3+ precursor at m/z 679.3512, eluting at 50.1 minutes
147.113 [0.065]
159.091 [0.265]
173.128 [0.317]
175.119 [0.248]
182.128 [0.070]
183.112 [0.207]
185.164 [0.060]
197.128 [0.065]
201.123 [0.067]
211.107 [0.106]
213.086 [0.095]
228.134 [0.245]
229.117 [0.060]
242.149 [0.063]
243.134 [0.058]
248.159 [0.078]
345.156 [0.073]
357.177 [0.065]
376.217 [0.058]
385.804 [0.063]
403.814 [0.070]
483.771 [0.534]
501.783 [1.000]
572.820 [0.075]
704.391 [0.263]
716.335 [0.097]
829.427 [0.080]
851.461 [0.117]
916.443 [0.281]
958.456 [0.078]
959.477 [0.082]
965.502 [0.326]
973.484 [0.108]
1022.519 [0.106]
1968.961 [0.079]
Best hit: VQEKCQLEINFNTLQTK
ID confidence: 50%
Competing matches: VQEKCQLEINFNTIQTK (50%)
The I/L forms fit the peaks equally well.
What each peak is, taking the likeliest candidate: 147.113: y1 | 211.107: b2-NH3 | 228.134: b2 | 248.159: y2 | 345.156: internal CQL | 357.177: b3 | 376.217: y3 | 704.391: y6 | 716.335: b6 | 829.427: b7 | 851.461: y7 | 958.456: b8 | 965.502: y8

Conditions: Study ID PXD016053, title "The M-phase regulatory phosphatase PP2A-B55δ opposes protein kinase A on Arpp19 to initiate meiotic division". The sample material stems from Xenopus laevis. For digestion, trypsin was used. Mass spectrometer used: Q Exactive Plus.